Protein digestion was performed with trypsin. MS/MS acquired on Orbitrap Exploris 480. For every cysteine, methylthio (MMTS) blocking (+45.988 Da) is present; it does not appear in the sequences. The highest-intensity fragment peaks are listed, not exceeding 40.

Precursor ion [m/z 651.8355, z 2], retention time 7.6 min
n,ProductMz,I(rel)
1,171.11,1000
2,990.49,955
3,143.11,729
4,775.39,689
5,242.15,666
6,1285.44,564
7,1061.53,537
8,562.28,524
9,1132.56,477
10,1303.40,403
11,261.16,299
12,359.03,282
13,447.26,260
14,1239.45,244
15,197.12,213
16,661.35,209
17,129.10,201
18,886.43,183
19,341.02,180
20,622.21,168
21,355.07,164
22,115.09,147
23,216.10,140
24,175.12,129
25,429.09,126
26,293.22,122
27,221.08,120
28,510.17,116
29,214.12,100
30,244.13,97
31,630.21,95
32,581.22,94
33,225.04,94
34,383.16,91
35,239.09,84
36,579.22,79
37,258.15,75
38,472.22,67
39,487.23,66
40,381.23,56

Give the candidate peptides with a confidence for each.
VAAASQNVDSVNK
Estimated probability: 99%

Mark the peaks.
129.10 y1-H2O; 171.11 b2; 214.12 int NV; 216.10 int SQ; 242.15 b3; 244.13 y2-NH3; 261.16 y2; 447.26 y4; 487.23 y9-NH3++; 562.28 y5; 661.35 y6; 775.39 y7; 886.43 y8-NH3; 990.49 y9; 1061.53 y10; 1132.56 y11

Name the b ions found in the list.
b2 and b3.

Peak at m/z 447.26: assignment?
For m/z 447.26, the assignment is y4: the last 4 residues (SVNK), charge 1+.